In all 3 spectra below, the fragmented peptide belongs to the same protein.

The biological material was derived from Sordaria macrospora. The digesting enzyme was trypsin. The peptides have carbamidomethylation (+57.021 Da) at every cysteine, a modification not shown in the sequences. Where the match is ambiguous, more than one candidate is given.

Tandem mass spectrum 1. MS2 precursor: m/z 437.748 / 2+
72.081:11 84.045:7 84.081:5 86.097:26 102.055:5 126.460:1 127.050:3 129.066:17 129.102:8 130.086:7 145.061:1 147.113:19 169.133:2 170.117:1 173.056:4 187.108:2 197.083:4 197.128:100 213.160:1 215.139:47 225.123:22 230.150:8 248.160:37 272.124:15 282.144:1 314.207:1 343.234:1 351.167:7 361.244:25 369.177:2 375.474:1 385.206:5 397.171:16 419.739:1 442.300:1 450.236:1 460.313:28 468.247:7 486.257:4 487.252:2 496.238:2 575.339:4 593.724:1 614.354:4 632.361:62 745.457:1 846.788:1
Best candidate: EIGDVLTK
Conf.: almost certain, 99%
Annotated peaks:
mz,ion
72.081,Imm-V
84.045,Imm-E-H2O
84.081,Imm-K-NH3
86.097,Imm-L/I
102.055,a1
129.102,y1-H2O
130.086,y1-NH3
145.061,int(GD-CO)
147.113,y1
173.056,int(GD)
213.160,int(VL)
215.139,a2
225.123,b2-H2O
230.150,y2-H2O
248.160,y2
272.124,int(GDV)
282.144,b3-H2O
314.207,int(VLT)
343.234,y3-H2O
361.244,y3
385.206,int(IGDV)
397.171,b4-H2O
442.300,y4-H2O
460.313,y4
496.238,b5-H2O
575.339,y5
614.354,y6-H2O
632.361,y6

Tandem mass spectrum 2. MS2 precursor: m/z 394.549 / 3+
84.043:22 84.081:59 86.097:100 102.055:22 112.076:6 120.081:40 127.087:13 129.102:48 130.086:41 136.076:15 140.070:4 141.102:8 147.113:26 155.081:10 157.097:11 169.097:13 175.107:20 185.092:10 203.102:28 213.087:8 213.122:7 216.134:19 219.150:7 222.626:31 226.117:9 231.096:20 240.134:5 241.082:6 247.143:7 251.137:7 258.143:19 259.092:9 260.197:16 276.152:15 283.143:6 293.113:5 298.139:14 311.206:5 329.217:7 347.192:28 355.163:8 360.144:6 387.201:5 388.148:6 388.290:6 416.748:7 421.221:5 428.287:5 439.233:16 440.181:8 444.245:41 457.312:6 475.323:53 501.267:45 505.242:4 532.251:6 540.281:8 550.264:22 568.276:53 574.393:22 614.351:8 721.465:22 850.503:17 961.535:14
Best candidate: TTEEFVSKLK
Conf.: highly likely, 90%
Annotated peaks:
mz,ion
84.081,Imm-K-NH3
86.097,Imm-L/I
102.055,Imm-E
120.081,Imm-F
129.102,y1-H2O
130.086,y1-NH3
147.113,y1
175.107,a2
185.092,b2-H2O
203.102,b2
260.197,y2
311.206,int(SKL-H2O)
329.217,int(SKL)
388.290,y3
416.748,y7-H2O^2+
428.287,int(VSKL)
457.312,y4-H2O
475.323,y4
574.393,y5
721.465,y6
850.503,y7
961.535,y8-H2O
Likely interfering peptide: KFYELGPAEK, 3+, precursor 394.54. Ions: y3 347.192, b3 439.233, y4 444.245, y5 501.267, b4 568.276, y6 614.351

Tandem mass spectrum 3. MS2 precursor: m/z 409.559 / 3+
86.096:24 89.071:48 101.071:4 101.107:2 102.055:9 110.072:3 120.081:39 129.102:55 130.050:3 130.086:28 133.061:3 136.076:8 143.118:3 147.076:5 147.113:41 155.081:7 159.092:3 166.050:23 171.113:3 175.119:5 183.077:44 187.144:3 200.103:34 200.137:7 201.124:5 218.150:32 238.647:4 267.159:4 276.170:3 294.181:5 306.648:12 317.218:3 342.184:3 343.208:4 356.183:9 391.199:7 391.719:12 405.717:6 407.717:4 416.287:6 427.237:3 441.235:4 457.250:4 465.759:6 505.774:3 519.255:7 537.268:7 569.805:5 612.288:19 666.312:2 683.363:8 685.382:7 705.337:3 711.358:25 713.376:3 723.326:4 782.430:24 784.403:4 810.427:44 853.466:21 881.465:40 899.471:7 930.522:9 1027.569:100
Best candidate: AQPGWRDVVAK
Conf.: almost certain, 99%
Annotated peaks:
mz,ion
101.071,Imm-Q
101.107,Imm-K
129.102,y1-H2O
130.086,y1-NH3
147.113,y1
159.092,Imm-W
183.077,b2-NH3
200.103,b2
201.124,y2-NH3
218.150,y2
317.218,y3
416.287,y4
457.250,y8-NH3^2+
465.759,y8^2+
505.774,y9-NH3^2+
569.805,y10-NH3^2+
612.288,int(PGWRD)
711.358,int(PGWRDV)
930.522,y8
1027.569,y9

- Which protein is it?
  6-phosphogluconate dehydrogenase, decarboxylating (SMACR_02832, A0A8S9A005).

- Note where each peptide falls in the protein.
  TTEEFVSKLK (59-68), EIGDVLTK (216-223), AQPGWRDVVAK (404-414).

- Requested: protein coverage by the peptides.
  They cover 6% of the protein, 29 of its 492 residues.